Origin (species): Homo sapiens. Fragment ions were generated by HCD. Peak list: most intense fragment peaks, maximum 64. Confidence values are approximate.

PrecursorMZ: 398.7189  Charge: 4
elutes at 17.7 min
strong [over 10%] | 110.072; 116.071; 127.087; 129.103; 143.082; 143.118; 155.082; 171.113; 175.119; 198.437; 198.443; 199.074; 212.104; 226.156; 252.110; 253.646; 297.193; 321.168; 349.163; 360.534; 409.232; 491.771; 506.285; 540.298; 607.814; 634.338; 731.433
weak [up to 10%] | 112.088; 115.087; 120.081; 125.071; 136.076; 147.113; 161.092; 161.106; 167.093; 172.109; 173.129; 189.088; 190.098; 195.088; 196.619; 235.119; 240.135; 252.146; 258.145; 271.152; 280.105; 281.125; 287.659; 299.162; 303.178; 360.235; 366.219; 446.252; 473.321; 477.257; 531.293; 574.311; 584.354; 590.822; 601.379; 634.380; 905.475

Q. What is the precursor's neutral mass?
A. 1590.846 Da, where the mass equals 4 times (m/z − 1.00728).

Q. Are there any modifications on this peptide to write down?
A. None to report.

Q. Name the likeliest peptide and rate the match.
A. GPGLSTPGGHPKPPHR (0.99)

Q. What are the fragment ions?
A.
imm H 110.072
imm R-NH3 112.088
a2 127.087
int(GL-CO) 143.118
b2 155.082
int(ST-CO) 161.092
int(GH-CO) 167.093
int(GL) 171.113
y1 175.119
int(ST) 189.088
int(GH) 195.088
b3 212.104
int(PK) 226.156
int(HP) 235.119
int(GLS-H2O) 240.135
int(GGH) 252.110
y4^2 253.646
int(GLS) 258.145
int(PGGH) 349.163
y10^3 360.534
y6^2 366.219
y3 409.232
y9^2 491.771
y4 506.285
y10^2 540.298
int(PGGHPK) 574.311
y11^2 590.822
y12^2 634.338
y5 634.380
y6 731.433

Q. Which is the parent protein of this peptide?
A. Splicing factor, proline- and glutamine-rich (SFPQ, P23246), residues 221 to 236.